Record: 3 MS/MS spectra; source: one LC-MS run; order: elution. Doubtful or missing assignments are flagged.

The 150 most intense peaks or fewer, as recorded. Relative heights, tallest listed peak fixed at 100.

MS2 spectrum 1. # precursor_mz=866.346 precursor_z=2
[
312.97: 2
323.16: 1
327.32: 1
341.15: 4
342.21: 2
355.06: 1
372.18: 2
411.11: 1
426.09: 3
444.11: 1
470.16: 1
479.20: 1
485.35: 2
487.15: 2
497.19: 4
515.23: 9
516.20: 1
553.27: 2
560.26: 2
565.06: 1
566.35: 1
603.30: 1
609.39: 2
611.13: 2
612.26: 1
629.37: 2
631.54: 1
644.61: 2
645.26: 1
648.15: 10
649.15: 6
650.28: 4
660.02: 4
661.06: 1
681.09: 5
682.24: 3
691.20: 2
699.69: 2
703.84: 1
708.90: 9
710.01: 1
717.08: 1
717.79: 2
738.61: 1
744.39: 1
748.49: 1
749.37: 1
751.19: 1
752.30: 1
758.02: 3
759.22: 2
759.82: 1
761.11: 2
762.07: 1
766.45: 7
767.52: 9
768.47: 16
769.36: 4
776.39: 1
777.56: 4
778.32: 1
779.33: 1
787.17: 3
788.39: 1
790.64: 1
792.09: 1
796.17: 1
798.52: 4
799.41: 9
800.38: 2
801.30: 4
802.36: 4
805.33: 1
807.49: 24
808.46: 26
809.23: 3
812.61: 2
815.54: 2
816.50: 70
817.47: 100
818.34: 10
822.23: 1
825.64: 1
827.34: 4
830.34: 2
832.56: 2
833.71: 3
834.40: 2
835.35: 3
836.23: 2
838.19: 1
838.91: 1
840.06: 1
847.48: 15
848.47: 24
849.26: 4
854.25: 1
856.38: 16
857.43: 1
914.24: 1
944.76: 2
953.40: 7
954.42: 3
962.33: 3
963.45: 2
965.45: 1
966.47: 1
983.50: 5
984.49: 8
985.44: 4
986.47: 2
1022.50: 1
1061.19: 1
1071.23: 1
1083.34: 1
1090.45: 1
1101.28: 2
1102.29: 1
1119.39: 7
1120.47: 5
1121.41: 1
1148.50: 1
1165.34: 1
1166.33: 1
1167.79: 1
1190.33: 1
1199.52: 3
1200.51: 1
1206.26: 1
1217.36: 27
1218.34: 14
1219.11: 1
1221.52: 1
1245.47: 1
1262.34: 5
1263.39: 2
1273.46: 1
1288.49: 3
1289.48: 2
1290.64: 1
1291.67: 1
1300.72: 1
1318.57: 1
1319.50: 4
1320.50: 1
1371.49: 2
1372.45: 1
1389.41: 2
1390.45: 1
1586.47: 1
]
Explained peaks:
y3 372.18
b5-18 426.09
b6-18 497.19
b6 515.23
b6 isotope 516.20
y10-98^2+ 560.26
y10^2+ 609.39
y13^2+ 708.90
y14^2+ 766.45
y6 769.36
precursor-98^2+ 817.47
y7 856.38
y7 isotope 857.43
y8 953.40
y8 isotope 954.42
y9-98 1022.50
y10-98 1119.39
y10-18 1199.52
y10-18 isotope 1200.51
y10 1217.36
y10 isotope 1218.34
b13-98 1262.34
b13-98 isotope 1263.39
y11 1288.49
y11 isotope 1289.48
y13-98 1318.57
Proposed sequence: AEDGAAPS(ph)PSSET(ph)PKK (0.95)
Mods: phosphorylation on S8 and phosphorylation on T13; Calculated monoisotopic mass: 1730.6801 Da; Explained intensity: 35%; Protein: Myristoylated alanine-rich C-kinase substrate (Marcks, P26645); Neutral mass: 1730.677 Da

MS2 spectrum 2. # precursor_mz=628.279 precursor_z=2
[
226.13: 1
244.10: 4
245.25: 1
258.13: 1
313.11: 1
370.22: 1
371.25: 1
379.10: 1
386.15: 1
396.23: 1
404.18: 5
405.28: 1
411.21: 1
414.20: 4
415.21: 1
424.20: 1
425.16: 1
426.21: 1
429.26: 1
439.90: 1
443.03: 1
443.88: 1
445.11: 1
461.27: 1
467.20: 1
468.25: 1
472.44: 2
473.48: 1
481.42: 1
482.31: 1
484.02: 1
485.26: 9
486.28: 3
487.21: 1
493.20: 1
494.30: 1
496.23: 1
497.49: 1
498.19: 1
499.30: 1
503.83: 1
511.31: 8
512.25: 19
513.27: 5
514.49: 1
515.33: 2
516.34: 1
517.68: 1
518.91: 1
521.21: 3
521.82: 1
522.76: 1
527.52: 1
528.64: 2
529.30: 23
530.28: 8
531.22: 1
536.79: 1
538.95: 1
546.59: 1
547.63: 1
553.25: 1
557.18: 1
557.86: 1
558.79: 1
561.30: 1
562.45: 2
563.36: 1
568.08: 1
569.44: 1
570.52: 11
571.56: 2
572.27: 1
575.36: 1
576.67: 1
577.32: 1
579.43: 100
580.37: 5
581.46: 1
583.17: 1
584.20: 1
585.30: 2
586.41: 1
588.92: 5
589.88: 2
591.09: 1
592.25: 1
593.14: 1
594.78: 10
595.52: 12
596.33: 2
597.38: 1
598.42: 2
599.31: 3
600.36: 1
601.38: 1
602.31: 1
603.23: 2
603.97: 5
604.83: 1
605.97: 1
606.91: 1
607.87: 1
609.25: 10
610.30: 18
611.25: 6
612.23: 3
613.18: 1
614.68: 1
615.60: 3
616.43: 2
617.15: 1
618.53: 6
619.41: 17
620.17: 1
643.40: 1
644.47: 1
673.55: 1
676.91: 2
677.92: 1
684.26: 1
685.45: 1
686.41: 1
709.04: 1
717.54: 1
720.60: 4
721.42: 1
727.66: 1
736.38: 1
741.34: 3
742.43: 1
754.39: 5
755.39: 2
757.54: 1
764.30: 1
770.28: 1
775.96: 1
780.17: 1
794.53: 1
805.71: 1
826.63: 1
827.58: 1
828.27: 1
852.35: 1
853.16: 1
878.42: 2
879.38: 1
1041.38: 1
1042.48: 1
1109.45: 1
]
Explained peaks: nothing assigned
Proposed sequence: unidentified
Neutral mass: 1254.543 Da

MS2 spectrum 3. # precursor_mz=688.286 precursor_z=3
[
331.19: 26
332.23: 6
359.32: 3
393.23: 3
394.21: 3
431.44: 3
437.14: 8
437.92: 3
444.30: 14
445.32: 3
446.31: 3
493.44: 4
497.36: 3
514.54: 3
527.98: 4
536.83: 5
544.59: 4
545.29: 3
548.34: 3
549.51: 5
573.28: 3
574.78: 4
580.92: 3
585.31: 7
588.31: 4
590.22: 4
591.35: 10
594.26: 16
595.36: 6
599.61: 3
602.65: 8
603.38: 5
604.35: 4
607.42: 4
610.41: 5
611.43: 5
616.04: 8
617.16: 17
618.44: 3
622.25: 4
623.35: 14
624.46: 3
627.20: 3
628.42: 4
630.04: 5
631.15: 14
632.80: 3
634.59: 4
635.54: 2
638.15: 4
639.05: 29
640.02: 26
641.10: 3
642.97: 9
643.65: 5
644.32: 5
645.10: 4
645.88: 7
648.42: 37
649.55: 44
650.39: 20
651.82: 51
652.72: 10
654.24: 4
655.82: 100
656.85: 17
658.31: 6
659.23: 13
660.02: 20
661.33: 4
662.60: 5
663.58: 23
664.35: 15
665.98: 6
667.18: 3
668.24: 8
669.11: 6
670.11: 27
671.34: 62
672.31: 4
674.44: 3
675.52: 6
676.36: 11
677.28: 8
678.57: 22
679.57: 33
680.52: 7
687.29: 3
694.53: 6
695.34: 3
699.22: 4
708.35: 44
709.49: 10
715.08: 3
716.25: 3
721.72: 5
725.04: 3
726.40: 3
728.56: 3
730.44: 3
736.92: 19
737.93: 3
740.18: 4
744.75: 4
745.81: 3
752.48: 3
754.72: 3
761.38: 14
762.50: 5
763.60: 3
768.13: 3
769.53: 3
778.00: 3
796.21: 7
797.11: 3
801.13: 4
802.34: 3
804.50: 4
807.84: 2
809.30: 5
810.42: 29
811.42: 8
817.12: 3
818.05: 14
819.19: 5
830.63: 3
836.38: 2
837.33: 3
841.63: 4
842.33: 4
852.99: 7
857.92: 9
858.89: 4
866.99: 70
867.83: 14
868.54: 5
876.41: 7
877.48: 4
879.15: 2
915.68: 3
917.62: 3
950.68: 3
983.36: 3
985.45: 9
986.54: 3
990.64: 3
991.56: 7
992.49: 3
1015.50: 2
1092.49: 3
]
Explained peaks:
y3 331.19
b3 393.23
b7-98^2+ 437.14
y4 444.30
y4 isotope 445.32
y5 591.35
b9^2+ 594.26
y6 648.42
b10^2+ 651.82
precursor-98^3+ 655.82
b11-98^2+ 659.23
b11^2+ 708.35
b12^2+ 736.92
y7 761.38
y7 isotope 762.50
b13^2+ 810.42
b14-98^2+ 818.05
b6 842.33
b14-18^2+ 857.92
b14^2+ 866.99
y9 991.56
y9 isotope 992.49
Proposed sequence: RVHS(ph)DS(ph)ETDDIGFIPSK (0.90)
Mods: phosphorylation on S4 and phosphorylation on S6; Calculated monoisotopic mass: 2061.8446 Da; Explained intensity: 36%; Protein: Disks large homolog 4 (Dlg4, Q62108); Neutral mass: 2061.836 Da

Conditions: Taxon: Mus musculus. The sample: material: hippocampus; time: 9 months of age; extract: TiO2-enriched phosphopeptides. Protease used: trypsin. Acquired on LTQ Orbitrap Elite with CID. The fragment scans are low resolution (about ±0.5 m/z).